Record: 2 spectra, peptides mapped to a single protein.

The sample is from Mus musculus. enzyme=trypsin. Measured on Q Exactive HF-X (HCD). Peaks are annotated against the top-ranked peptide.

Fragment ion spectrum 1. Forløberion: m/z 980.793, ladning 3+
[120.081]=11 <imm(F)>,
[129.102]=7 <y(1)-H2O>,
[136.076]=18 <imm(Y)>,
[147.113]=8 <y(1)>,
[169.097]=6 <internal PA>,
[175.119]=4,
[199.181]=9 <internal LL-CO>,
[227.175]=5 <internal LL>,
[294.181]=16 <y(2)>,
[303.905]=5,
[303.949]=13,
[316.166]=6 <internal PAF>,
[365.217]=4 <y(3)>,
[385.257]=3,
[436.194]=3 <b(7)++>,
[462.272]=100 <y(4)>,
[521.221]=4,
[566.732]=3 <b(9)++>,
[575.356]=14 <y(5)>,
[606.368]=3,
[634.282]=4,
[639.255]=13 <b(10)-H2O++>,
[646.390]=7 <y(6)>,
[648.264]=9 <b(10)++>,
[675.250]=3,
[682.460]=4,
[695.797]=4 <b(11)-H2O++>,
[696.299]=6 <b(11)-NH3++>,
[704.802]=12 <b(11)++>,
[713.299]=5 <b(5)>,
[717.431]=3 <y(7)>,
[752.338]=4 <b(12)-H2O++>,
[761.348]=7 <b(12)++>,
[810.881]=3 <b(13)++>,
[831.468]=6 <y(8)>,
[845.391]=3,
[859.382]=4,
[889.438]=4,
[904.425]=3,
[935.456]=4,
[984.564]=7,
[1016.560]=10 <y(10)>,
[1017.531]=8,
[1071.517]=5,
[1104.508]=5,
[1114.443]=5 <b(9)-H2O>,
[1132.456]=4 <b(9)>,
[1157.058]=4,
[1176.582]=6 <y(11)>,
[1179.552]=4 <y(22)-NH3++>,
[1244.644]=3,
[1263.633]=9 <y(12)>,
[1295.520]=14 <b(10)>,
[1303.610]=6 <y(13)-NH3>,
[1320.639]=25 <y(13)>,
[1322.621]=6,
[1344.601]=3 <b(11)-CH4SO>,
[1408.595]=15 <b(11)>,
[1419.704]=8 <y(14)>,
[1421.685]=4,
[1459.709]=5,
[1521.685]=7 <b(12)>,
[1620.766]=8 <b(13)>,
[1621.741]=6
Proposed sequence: RFDFM(+15.99)GTC(+57.02)TYLLVGSC(+57.02)GQNAALPAFK - fairly high, 90%

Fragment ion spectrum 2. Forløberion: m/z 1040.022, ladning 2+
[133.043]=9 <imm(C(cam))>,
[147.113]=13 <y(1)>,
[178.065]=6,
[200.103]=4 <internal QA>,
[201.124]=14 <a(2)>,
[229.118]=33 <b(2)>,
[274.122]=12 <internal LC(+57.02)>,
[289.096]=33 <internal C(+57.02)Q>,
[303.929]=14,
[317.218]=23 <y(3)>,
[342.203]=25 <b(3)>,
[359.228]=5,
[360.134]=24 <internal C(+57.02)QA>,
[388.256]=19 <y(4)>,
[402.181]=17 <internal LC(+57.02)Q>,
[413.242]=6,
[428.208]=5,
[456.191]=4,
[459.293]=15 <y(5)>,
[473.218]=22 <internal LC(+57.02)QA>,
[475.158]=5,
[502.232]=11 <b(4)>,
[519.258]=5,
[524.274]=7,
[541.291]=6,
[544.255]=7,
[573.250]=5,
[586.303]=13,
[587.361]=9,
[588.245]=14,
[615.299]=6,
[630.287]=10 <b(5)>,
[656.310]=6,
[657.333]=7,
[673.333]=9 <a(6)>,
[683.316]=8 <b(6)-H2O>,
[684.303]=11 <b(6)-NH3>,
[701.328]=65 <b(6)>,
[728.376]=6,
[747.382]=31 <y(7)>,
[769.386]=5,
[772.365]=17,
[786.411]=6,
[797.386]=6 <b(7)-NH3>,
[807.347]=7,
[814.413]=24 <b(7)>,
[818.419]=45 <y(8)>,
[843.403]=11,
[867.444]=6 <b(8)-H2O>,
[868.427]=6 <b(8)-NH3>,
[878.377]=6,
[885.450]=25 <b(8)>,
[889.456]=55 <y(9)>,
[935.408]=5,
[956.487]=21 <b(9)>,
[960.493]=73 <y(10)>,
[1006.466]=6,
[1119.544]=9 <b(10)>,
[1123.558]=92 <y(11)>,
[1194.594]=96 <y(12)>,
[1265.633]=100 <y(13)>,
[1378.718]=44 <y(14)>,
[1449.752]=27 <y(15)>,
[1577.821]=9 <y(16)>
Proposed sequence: DILC(+57.02)QALAAYAAAC(+57.02)QAAGIK - high, 99%

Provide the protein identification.
Mucin-2 (Fcgbp, E9Q9C6).